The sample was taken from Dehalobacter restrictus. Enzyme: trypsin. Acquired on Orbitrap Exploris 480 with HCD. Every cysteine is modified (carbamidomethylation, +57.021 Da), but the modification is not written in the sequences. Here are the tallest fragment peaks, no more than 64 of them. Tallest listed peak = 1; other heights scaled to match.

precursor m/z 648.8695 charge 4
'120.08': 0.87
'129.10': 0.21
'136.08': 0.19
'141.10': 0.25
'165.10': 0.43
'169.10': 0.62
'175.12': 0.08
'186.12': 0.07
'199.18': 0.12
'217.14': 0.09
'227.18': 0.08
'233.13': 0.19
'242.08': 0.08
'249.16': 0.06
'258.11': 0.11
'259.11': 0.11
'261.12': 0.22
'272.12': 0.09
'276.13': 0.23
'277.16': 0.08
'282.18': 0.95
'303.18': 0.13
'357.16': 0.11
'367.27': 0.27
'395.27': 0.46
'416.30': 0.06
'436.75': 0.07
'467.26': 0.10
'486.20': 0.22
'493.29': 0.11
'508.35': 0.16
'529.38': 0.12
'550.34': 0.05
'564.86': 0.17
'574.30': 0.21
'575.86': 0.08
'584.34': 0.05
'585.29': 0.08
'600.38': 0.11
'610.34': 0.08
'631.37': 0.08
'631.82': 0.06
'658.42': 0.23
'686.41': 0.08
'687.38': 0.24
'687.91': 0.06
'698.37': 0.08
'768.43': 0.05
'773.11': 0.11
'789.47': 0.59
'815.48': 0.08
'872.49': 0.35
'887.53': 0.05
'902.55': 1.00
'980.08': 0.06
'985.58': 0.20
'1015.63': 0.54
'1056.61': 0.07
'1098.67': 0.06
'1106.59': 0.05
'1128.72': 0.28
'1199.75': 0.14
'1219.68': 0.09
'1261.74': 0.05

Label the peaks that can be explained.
{"175.12": "y1", "303.18": "y3", "574.30": "y6", "687.38": "y7", "815.48": "y8", "872.49": "y9", "436.75": "y9++", "985.58": "y10", "493.29": "y10++", "1098.67": "y11", "1261.74": "y12", "631.37": "y12++", "687.91": "y13++", "686.41": "y20+++", "773.11": "y22+++", "276.13": "b2", "259.11": "b2-NH3", "272.12": "internal GVD", "120.08": "immonium F", "136.08": "immonium Y"}

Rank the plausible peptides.
FQPYVGGKDLILYIIGKIGVDGAR
Reliability: firm, 99%
Alternatives: -

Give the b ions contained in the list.
b2.

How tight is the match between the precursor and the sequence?
The error is +0.5 ppm, given a calculated m/z of 648.8692.